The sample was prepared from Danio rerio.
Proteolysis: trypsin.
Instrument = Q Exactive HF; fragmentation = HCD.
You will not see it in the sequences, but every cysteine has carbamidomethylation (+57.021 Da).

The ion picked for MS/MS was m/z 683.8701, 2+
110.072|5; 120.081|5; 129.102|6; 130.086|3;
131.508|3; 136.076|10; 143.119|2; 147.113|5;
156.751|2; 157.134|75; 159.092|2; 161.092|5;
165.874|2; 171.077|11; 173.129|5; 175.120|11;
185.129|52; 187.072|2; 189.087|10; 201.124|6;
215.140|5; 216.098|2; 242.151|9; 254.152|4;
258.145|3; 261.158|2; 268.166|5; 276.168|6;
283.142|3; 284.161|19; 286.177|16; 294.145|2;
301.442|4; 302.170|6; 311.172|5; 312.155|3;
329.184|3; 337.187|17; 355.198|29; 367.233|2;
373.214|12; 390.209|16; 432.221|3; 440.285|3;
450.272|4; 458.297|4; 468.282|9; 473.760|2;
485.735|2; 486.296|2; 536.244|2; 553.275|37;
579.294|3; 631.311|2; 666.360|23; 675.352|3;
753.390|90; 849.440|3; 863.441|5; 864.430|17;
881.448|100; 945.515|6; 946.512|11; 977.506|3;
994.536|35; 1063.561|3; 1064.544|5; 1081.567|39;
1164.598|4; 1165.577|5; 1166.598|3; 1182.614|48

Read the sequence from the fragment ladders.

The precursor has m/z 683.8701 and charge 2+, which gives a neutral mass of 1365.726 Da.

Take water plus a proton (19.018) as the start and read the y series from the C-terminus:
y1 175.120: +156.102 = R
y2 276.168: +101.048 = T
y3 390.209: +114.041 = N
y4 553.275: +163.066 = Y
y5 666.360: +113.085 = L/I
y6 753.390: +87.030 = S
y7 881.448: +128.058 = Q
y8 994.536: +113.088 = L/I
y9 1081.567: +87.031 = S
y10 1182.614: +101.047 = T
MH+ minus the last y ion: 184.12 = maybe A + L/I; order not shown

b ladder (N-terminus first), start = proton (1.007):
b2 185.129: +184.122 = maybe A + L/I; order not shown
b3 286.177: +101.048 = T
b5 486.296: +200.119 = maybe L/I + S, or T + V; order not shown

Together the steps give {184.122}TSLQSLYNTR, with each open stretch written as its mass. I and L are not distinguished.

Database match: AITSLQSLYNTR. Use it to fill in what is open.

The gap of 184.122 is AI, calculated 184.121.
Total: 1365.725 Da calculated, 1365.726 Da from the precursor.

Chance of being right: 0.99
Labelled peaks:
881.448: y7
753.390: y6
157.134: a2
185.129: b2
1182.614: y10
1081.567: y9
553.275: y4
994.536: y8
355.198: b4-H2O
666.360: y5
284.161: int ITS-H2O
864.430: y7-NH3
390.209: y3
286.177: b3
175.120: y1
171.077: int TS-H2O
136.076: imm Y
189.087: int TS
468.282: b5-H2O
242.151: int LQ
276.168: y2
302.170: int ITS
201.124: int SL
173.129: int SL-CO
863.441: y7-H2O
311.172: int SLQ-H2O
1064.544: y9-NH3
215.140: int IT
161.092: int TS-CO
268.166: b3-H2O
458.297: a5
1164.598: y10-H2O
432.221: y7-H2O²⁺
329.184: int SLQ
1063.561: y9-H2O
977.506: y8-NH3
486.296: b5
216.098: int QS
536.244: y4-NH3